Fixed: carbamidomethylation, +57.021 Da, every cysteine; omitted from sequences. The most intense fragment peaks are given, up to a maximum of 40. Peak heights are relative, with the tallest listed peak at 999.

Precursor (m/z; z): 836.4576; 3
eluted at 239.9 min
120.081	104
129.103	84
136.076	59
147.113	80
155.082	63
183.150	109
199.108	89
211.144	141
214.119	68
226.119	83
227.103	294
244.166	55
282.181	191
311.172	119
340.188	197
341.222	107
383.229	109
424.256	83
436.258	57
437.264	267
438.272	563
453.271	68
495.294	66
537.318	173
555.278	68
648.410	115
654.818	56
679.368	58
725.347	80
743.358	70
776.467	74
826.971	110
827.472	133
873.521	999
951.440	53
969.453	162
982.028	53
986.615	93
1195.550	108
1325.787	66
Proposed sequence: (+43.01)-GIPLATGDTSPEPELLPGAPLPPPK
Assignment confidence: confident
Alternatives: none found
Modified residues: carbamylation on the N-terminus; Chemical formula: C114H183N27O36; Precursor error: +7.6 ppm; Bonds covered: 12 of 24; From protein: Eukaryotic translation initiation factor 3 subunit G (EIF3G, O75821); Species: Homo sapiens; Observed mass: 2506.351 Da
Peaks accounted for: y1-H2O (129.103), y1 (147.113), int. PG (155.082), int. IP-CO (183.150), int. PE-CO (199.108), int. IP (211.144), b2 (214.119), int. PGA (226.119), int. PE (227.103), y2 (244.166), int. PLA (282.181), b3 (311.172), int. PEL (340.188), y3 (341.222), int. PLAT (383.229), b4 (424.256), int. PGAPL (436.258), y9^2 (437.264), y4 (438.272), int. PELL (453.271), b5 (495.294), int. PLATGD (555.278), y6 (648.410), int. PEPELL (679.368), y8 (776.467), y9 (873.521), y13 (1325.787)

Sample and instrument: Sample species: Homo sapiens. Sample details: material: cell line; strain: SNU119. Protein cleavage by trypsin. Fragmentation: HCD.